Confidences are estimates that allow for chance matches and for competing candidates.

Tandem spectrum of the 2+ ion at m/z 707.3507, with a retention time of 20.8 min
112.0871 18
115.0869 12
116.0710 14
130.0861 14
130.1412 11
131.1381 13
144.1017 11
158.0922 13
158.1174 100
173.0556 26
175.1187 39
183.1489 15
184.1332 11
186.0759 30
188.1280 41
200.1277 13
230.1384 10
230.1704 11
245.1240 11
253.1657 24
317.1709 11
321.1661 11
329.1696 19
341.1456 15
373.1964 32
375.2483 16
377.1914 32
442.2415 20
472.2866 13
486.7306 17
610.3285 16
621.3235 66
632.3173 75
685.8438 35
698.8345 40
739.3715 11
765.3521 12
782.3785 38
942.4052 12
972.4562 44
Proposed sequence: (+43.01)-EIRPQDC(+57.02)PISR (confident)
Monoisotopic mass: 1412.6830 Da
Bonds covered: 5 of 10
Residues the ladder does not order: I2-R3, P4-D6, P8-S10
What each peak is:
m/z 112.0871: R-NH3 immonium
m/z 158.0922: y1-NH3+
m/z 173.0556: b1+
m/z 175.1187: y1+
m/z 245.1240: y2-NH3+
m/z 341.1456: int. PQD
m/z 442.2415: b3+
m/z 472.2866: y4+
m/z 486.7306: y8++
m/z 621.3235: y10++
m/z 632.3173: y5+
m/z 698.8345: parent-NH3++
m/z 765.3521: b6-NH3+
m/z 782.3785: b6+
m/z 942.4052: b7+
m/z 972.4562: y8+

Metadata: Taxon: Homo sapiens. The sample: strain: U1810; material: lung cancer cell line cells; time: 32 h after transfection; method: TMT-10plex, HiRIEF, Q Exactive. Cleavage enzyme: trypsin. The fragments were produced by HCD.